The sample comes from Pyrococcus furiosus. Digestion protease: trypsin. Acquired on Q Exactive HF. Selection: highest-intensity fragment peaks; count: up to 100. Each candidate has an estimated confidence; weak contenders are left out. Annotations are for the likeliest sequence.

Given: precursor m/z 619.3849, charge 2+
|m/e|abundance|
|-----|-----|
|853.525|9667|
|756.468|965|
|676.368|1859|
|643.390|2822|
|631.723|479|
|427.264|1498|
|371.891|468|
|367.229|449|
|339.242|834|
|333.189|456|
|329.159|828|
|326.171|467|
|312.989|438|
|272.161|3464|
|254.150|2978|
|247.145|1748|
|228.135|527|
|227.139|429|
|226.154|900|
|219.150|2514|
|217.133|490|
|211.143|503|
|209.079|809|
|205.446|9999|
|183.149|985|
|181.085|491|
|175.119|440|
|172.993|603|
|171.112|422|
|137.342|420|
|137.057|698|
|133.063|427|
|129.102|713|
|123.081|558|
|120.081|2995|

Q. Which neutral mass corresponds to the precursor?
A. Applying (m/z − 1.00728) × 2 yields 1236.755 Da.

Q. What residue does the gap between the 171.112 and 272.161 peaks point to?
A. The spacing comes out at 101.049. That corresponds to threonine (T), residue mass 101.048.

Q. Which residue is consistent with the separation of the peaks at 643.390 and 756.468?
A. The two peaks differ by 113.078; this matches leucine or isoleucine (L/I), residue mass 113.084.

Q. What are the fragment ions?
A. y1 +R 175.12, y6 643.39, y7 +L 756.47, y8 +P 853.53, y8²⁺ 427.26, b2 +LG 171.11, b3 +T 272.16, b3-H2O 254.15, b4-H2O 367.23, LP-CO internal 183.15, LP internal 211.14, LN internal 228.14

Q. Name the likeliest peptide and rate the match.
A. LGTLPLGAILNR (confidence 99%)

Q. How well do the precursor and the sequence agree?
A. The computed m/z is 619.3850; the error is therefore -0.1 ppm.